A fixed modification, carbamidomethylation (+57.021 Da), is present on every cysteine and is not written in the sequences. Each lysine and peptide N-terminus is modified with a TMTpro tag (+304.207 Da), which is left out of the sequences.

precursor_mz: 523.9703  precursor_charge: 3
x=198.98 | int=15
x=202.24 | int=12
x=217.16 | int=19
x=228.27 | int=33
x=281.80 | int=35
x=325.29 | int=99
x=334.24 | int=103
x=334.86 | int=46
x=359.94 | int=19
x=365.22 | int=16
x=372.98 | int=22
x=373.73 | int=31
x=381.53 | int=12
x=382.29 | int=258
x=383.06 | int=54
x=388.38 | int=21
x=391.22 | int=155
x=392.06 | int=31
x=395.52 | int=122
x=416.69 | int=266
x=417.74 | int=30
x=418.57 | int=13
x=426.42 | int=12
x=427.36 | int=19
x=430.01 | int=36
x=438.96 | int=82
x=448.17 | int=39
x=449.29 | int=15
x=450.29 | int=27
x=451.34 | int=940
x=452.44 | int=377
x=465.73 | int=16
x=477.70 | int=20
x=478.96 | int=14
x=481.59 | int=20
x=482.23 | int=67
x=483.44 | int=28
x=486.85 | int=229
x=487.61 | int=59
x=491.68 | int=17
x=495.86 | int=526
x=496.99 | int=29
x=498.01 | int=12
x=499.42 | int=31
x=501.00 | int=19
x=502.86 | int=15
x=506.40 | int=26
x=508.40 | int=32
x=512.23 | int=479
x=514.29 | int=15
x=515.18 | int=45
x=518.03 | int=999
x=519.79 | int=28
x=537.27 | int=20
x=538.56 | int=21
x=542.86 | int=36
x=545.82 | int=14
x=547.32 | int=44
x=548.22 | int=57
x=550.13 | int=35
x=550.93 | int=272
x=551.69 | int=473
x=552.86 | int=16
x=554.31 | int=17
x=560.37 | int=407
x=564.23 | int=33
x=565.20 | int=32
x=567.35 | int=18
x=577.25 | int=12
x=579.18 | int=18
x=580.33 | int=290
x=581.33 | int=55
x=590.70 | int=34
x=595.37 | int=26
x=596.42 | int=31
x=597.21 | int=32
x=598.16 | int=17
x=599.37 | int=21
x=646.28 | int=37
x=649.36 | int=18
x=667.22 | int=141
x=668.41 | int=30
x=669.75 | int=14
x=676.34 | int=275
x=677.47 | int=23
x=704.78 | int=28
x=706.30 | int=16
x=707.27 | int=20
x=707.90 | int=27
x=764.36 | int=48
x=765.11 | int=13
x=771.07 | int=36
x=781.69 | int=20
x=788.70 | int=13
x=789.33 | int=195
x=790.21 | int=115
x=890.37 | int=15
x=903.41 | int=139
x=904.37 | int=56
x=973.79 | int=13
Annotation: y1 +K = 451.34 | y2 +E = 580.33 | y3 +S = 667.22 | y3(2+) = 334.24 | y4(2+) +N = 391.22 | y6(2+) +EL = 512.23 | b2 +LE = 547.32 | b3 +E = 676.34 | b4 +L = 789.33 | b4(2+) = 395.52 | b5 +N = 903.41 | b6(2+) +S = 495.86 | b7(2+) +E = 560.37 | y4-H2O(2+) = 382.29 | y5-H2O(2+) = 438.96 | b6-H2O(2+) = 486.85 | parent-H2O(3+) = 518.03 | y2+i = 581.33 | y3+i = 668.41 | b3+i = 677.47 | b4+i = 790.21 | b5+i = 904.37
Likeliest peptide: LEELNSEK
Estimated confidence: confident
Close rivals: none in contention
Mods: only the fixed ones
Chemical formula: C56[13C]14H118N12[15N]4O23
Monoisotopic mass: 1568.8907 Da
Precursor mass error: -1.0 ppm
Share of listed intensity explained: 63%
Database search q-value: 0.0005
Source protein: Glycogen debranching enzyme (Agl, F8VPN4)
Position in protein: 378-385
Species: Mus musculus

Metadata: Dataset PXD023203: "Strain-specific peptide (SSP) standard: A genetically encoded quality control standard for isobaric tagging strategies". Sample organism: Mus musculus. Sample details: material: liver; mixed channels: liver from 8 mouse strains (129S1/SvImJ, A/J, C57BL/6J, CAST/EiJ, NOD/ShiLtJ, NZO/HlLtJ, PWK/PhJ, WSB/EiJ). The proteins had been digested by trypsin. For these measurements the instrument was Orbitrap Eclipse and fragmentation was done by CID. MS2 resolution: low (0.5 m/z tolerance).